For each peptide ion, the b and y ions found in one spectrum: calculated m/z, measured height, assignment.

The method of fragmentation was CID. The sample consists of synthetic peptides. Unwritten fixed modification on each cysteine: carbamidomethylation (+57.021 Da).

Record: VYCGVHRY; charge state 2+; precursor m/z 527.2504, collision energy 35
[182.0812, 8] "y1+"
[263.1390, 17] "b2+"
[316.1692, 3] "y5++"
[338.1823, 26] "y2+"
[358.6629, 1] "b6++"
[396.1845, 100] "y6++"
[423.1697, 27] "b3+"
[436.7134, 42] "b7++"
[475.2412, 50] "y3+"
[477.7162, 69] "y7++"
[480.1911, 8] "b4+"
[574.3096, 10] "y4+"
[579.2595, 8] "b5+"
[631.3311, 62] "y5+"
[716.3185, 13] "b6+"
[791.3617, 79] "y6+"
[872.4196, 9] "b7+"
[954.4250, 4] "y7+"

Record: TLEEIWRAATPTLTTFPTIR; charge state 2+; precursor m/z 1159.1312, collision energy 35
[344.1816, 3] "b3+"
[389.2507, 2] "y3+"
[473.2242, 14] "b4+"
[486.3035, 29] "y4+"
[586.3083, 13] "b5+"
[586.3090, 13] "b10++"
[624.3533, 4] "y11++"
[633.3719, 23] "y5+"
[659.8719, 10] "y12++"
[685.3591, 5] "b12++"
[695.3904, 5] "y13++"
[734.4196, 14] "y6+"
[772.3876, 12] "b6+"
[773.4410, 20] "y14++"
[792.4250, 6] "b14++"
[835.4672, 27] "y7+"
[842.9489, 3] "b15++"
[916.4831, 5] "b16++"
[923.0227, 47] "y16++"
[928.4887, 64] "b7+"
[948.5513, 22] "y8+"
[965.0095, 12] "b17++"
[999.5258, 18] "b8+"
[1015.5333, 7] "b18++"
[1049.5990, 41] "y9+"
[1052.0653, 14] "y18++"
[1070.5629, 37] "b9+"
[1072.0753, 48] "b19++"
[1146.6517, 100] "y10+"
[1171.6106, 33] "b10+"
[1247.6995, 50] "y11+"
[1268.6633, 3] "b11+"
[1318.7366, 46] "y12+"
[1369.7111, 7] "b12+"
[1389.7737, 69] "y13+"
[1482.7952, 17] "b13+"
[1545.8748, 5] "y14+"
[1583.8428, 15] "b14+"
[1684.8905, 8] "b15+"
[1731.9541, 4] "y15+"
[1831.9589, 16] "b16+"
[1845.0381, 1] "y16+"
[1929.0116, 1] "b17+"

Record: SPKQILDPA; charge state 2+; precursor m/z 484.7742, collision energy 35
[185.0921, 2] "b2+"
[187.1077, 58] "y2+"
[221.1264, 1] "b4++"
[277.6685, 1] "b5++"
[302.1347, 26] "y3+"
[313.1870, 1] "b3+"
[334.2105, 1] "b6++"
[391.7240, 4] "b7++"
[415.2187, 3] "y4+"
[440.2504, 14] "b8++"
[441.2456, 3] "b4+"
[441.2582, 3] "y8++"
[528.3028, 1] "y5+"
[554.3297, 7] "b5+"
[656.3614, 1] "y6+"
[667.4138, 35] "b6+"
[782.4407, 100] "b7+"
[879.4935, 1] "b8+"

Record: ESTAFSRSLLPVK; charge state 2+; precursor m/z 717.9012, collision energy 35
[217.0819, 1] "b2+"
[246.1812, 1] "y2+"
[318.1296, 1] "b3+"
[343.2340, 35] "y3+"
[389.1667, 1] "b4+"
[390.1878, 1] "b7++"
[433.7038, 1] "b8++"
[450.2873, 1] "y8++"
[456.3181, 6] "y4+"
[490.2458, 2] "b9++"
[523.8215, 2] "y9++"
[536.2351, 1] "b5+"
[546.7878, 2] "b10++"
[559.3400, 3] "y10++"
[569.4021, 2] "y5+"
[595.3142, 3] "b11++"
[609.8639, 5] "y11++"
[623.2672, 1] "b6+"
[644.8484, 2] "b12++"
[653.3799, 16] "y12++"
[656.4341, 2] "y6+"
[779.3682, 1] "b7+"
[812.5353, 1] "y7+"
[866.4003, 2] "b8+"
[899.5673, 6] "y8+"
[979.4843, 11] "b9+"
[1046.6357, 5] "y9+"
[1092.5684, 100] "b10+"
[1117.6729, 2] "y10+"
[1189.6212, 1] "b11+"
[1218.7205, 1] "y11+"
[1288.6896, 17] "b12+"
[1305.7526, 1] "y12+"

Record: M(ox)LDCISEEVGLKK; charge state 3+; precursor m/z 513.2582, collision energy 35
[147.1128, 1] "y1+"
[194.6496, 1] "y3++"
[223.1603, 1] "y4++"
[261.1267, 11] "b2+"
[272.6945, 4] "y5++"
[275.2078, 3] "y2+"
[337.2158, 3] "y6++"
[376.1537, 4] "b3+"
[388.2918, 9] "y3+"
[401.7371, 5] "y7++"
[445.2531, 65] "y8++"
[445.3133, 65] "y4+"
[501.7951, 40] "y9++"
[536.1843, 5] "b4+"
[544.3817, 28] "y5+"
[581.8105, 17] "y10++"
[639.3239, 100] "y11++"
[649.2684, 13] "b5+"
[673.4243, 9] "y6+"
[695.8660, 22] "y12++"
[696.3309, 26] "b12++"
[736.3004, 2] "b6+"
[802.4669, 4] "y7+"
[865.3430, 2] "b7+"
[889.4989, 7] "y8+"
[994.3856, 3] "b8+"
[1002.5830, 1] "y9+"
[1093.4540, 1] "b9+"
[1150.4755, 1] "b10+"
[1162.6136, 1] "y10+"
[1263.5596, 1] "b11+"

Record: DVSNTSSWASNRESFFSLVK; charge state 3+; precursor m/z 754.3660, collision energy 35
[215.1026, 5] "b2+"
[246.1812, 1] "y2+"
[297.1865, 1] "y5++"
[302.1347, 8] "b3+"
[359.2653, 2] "y3+"
[414.2367, 2] "y7++"
[416.1776, 4] "b4+"
[446.2973, 4] "y4+"
[517.2253, 18] "b5+"
[556.8086, 5] "y9++"
[593.3657, 6] "y5+"
[604.2573, 8] "b6+"
[613.8300, 8] "y10++"
[653.2946, 8] "b12++"
[657.3461, 29] "y11++"
[691.2893, 9] "b7+"
[692.8646, 10] "y12++"
[717.8159, 7] "b13++"
[740.4341, 13] "y6+"
[761.3318, 2] "b14++"
[785.9042, 15] "y13++"
[827.4662, 11] "y7+"
[829.4203, 49] "y14++"
[834.8661, 2] "b15++"
[872.9363, 100] "y15++"
[877.3687, 4] "b8+"
[923.4601, 62] "y16++"
[948.4058, 6] "b9+"
[951.9163, 4] "b17++"
[956.5088, 7] "y8+"
[980.4816, 53] "y17++"
[1008.4583, 12] "b18++"
[1035.4377, 5] "b10+"
[1073.5319, 2] "y19++"
[1112.6099, 2] "y9+"
[1149.4807, 1] "b11+"
[1226.6528, 2] "y10+"
[1305.5818, 1] "b12+"
[1434.6244, 1] "b13+"
[1570.8013, 1] "y13+"

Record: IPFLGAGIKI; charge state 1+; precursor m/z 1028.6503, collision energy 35
[358.2125, 12] "b3+"
[373.2809, 3] "y3+"
[430.3024, 6] "y4+"
[471.2966, 3] "b4+"
[501.3395, 5] "y5+"
[528.3181, 4] "b5+"
[558.3610, 30] "y6+"
[599.3552, 17] "b6+"
[656.3766, 94] "b7+"
[671.4450, 32] "y7+"
[769.4607, 100] "b8+"
[818.5134, 23] "y8+"
[897.5557, 90] "b9+"
[915.5662, 58] "y9+"